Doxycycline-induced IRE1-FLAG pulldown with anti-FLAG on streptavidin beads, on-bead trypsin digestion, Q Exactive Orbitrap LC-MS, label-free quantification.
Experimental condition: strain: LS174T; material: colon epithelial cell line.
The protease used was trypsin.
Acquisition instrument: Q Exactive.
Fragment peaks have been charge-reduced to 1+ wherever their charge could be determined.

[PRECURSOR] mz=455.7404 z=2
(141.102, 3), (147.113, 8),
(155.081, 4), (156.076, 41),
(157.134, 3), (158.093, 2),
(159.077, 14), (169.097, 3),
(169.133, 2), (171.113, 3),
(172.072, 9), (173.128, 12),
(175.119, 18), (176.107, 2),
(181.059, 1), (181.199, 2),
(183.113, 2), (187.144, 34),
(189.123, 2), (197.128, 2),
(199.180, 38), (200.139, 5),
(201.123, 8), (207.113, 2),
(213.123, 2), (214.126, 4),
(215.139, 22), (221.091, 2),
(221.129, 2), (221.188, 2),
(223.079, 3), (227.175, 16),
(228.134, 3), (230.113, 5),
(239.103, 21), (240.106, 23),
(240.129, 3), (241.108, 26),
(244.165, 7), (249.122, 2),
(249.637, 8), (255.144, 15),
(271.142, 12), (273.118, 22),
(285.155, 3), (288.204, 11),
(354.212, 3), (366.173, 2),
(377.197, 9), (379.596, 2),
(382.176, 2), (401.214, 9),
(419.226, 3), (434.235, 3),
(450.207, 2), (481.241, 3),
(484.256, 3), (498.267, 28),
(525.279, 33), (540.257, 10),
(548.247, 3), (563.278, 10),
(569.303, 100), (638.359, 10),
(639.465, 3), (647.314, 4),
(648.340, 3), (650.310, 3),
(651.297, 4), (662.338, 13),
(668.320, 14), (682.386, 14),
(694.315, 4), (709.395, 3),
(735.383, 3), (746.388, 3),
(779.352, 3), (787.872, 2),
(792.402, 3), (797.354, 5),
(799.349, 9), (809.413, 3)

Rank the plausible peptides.
1. TGNLGNVVH - 99%

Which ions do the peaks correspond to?
156.076  y1
255.144  y2
354.212  y3
525.279  y5
638.359  y6
159.077  b2
273.118  b3
735.383  y7-17
792.402  y8-17